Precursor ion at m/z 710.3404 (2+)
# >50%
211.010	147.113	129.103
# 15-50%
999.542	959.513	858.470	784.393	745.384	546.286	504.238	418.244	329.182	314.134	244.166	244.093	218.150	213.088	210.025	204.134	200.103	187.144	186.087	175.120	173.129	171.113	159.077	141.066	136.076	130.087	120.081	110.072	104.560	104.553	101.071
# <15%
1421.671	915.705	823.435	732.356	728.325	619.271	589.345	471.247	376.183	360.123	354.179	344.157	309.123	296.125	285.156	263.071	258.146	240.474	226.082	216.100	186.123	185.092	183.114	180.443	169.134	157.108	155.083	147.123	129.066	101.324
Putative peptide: TPDM[+15.9949]TLAQAQEAK, very strong
PTMs: oxidation on M4
Formula: C58H98N16O23S
Calculated monoisotopic mass: 1418.6711 Da
Share of listed intensity explained: 34%
Species: Bordetella bronchiseptica
Ion assignments: y1-H2O 129.10, y1 147.11, y1-NH3 130.09, y7 745.38, y2 218.15, imm Q 101.07, a2 171.11, y8 858.47, y3-H2O 329.18, b3 314.13, y9 959.51, y5 546.29, b3-H2O 296.13, internal PDM[+15.9949] 360.12, b7-H2O 728.33

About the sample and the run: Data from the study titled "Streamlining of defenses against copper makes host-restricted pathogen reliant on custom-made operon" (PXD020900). The sample was prepared from Bordetella bronchiseptica. Sample conditions: material: cells; medium: Stainer-Scholte medium. Protein digestion was performed with trypsin. Which instrument? Q Exactive.